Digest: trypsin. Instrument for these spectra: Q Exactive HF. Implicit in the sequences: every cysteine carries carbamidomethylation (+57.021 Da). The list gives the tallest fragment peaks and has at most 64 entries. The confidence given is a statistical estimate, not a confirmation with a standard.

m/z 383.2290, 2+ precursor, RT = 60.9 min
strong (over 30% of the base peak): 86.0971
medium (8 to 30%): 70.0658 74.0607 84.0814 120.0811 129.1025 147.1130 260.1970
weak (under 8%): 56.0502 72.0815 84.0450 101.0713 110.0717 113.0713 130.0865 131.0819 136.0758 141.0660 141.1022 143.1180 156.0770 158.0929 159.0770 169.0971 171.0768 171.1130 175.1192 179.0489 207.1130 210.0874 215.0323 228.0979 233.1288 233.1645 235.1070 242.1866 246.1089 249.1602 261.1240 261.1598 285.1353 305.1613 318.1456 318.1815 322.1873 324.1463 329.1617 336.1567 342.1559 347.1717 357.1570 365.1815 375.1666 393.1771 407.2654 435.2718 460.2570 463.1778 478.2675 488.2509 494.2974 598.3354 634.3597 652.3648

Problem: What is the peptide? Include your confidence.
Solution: LGTSFLK 95%

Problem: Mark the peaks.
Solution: imm L/I = 86.0971 | imm F = 120.0811 | y_1 = 147.1130 | y_1-H2O = 129.1025 | imm T = 74.0607 | y_2 = 260.1970 | imm K-NH3 = 84.0814 | y_1-NH3 = 130.0865 | a_2 = 143.1180 | b_2 = 171.1130 | int GTS-H2O = 228.0979 | int TSF-H2O = 318.1456 | y_6 = 652.3648 | y_4 = 494.2974 | int GT = 159.0770 | int SF-CO = 207.1130 | int SF = 235.1070 | int FL-CO = 233.1645 | y_6-H2O = 634.3597 | y_3 = 407.2654 | b_5-H2O = 488.2509 | int GT-CO = 131.0819 | y_2-H2O = 242.1866 | int GTS = 246.1089 | int TSF = 336.1567 | int FL = 261.1598 | int GTSF = 393.1771 | int GT-H2O = 141.0660

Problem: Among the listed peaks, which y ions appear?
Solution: y1, y2, y3, y4 and y6.

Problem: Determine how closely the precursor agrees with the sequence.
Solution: The mass error is +0.3 ppm, as the calculated m/z is 383.2289.